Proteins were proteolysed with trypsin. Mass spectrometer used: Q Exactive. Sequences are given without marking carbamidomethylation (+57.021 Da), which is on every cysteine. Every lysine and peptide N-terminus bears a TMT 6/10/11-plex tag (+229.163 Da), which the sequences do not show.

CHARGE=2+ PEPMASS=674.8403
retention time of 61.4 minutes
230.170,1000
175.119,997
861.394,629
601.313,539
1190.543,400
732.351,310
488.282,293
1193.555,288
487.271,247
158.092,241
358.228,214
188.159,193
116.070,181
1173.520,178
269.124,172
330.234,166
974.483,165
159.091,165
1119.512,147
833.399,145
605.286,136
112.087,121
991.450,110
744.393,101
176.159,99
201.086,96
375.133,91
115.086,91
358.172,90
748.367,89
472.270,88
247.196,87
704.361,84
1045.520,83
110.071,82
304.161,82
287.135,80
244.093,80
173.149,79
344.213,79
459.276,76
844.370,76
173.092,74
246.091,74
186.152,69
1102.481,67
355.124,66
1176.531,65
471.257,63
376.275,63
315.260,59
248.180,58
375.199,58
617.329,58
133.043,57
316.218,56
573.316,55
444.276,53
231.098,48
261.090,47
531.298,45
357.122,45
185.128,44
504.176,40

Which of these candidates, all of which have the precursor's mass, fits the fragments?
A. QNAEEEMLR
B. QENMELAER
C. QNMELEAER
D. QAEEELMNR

B.

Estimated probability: 99%
Peak identities:
* 230.170 = tag ion
* 175.119 = y1
* 861.394 = b5
* 601.313 = b3
* 732.351 = b4
* 488.282 = y4
* 487.271 = b2
* 158.092 = y1-NH3
* 358.228 = b1
* 330.234 = a1
* 974.483 = b6
* 833.399 = a5
* 112.087 = imm. R-NH3
* 991.450 = y8
* 201.086 = internal AE
* 375.133 = internal ENM
* 358.172 = y3-NH3
* 748.367 = y6
* 704.361 = a4
* 1045.520 = b7
* 304.161 = y2
* 287.135 = y2-NH3
* 244.093 = internal EN
* 459.276 = a2
* 844.370 = b5-NH3
* 173.092 = internal AE-CO
* 246.091 = internal NM
* 471.257 = y4-NH3
* 375.199 = y3
* 617.329 = y5
* 573.316 = a3
* 261.090 = internal ME
* 357.122 = internal ENM-H2O
* 185.128 = internal LA
* 504.176 = internal ENME